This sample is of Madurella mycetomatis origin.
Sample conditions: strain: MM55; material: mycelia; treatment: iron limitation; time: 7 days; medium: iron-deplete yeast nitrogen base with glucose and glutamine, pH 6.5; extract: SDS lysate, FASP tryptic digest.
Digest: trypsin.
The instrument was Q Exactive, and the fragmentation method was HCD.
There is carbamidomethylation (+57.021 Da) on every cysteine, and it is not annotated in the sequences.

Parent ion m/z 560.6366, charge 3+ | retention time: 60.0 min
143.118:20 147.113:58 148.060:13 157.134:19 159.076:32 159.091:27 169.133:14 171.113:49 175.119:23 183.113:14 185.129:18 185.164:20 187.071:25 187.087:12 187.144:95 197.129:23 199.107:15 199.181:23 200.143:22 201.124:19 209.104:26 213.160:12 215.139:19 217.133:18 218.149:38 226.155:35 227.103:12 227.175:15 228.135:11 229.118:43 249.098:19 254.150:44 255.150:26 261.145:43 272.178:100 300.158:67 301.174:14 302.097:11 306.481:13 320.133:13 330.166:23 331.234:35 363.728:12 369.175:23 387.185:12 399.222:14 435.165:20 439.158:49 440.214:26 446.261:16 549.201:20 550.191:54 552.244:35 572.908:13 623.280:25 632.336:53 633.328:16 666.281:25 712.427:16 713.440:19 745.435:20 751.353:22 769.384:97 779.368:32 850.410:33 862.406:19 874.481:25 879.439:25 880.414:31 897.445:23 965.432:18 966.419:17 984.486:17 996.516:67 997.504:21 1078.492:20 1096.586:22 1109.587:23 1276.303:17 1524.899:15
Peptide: IGTLDALVQHADDLAK (0.99)
Modified residues: none; Calculated mass: 1678.8890 Da; Precursor mass error: -0.6 ppm; Matched intensity: 34%; Bonds covered: 9 of 15; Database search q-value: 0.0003; From protein: V-type proton ATPase subunit C (MMYC01_208861, A0A175VV73); Location: 45-60; Species: Madurella mycetomatis; Order not fixed by the main ion series: I1-G2, T3-A6, H10-D12
Fragment annotation: 143.118 is a2; 147.113 is y1; 171.113 is b2; 201.124 is y2-NH3; 218.149 is y2; 254.150 is b3-H2O; 300.158 is internal LDA; 302.097 is internal ADD; 330.166 is internal TLD; 331.234 is y3; 387.185 is internal GTLD; 399.222 is internal DALV; 439.158 is internal HADD; 440.214 is y8-H2O^2+; 446.261 is y4; 769.384 is y7; 879.439 is y8-H2O; 880.414 is y8-NH3; 897.445 is y8; 996.516 is y9; 1109.587 is y10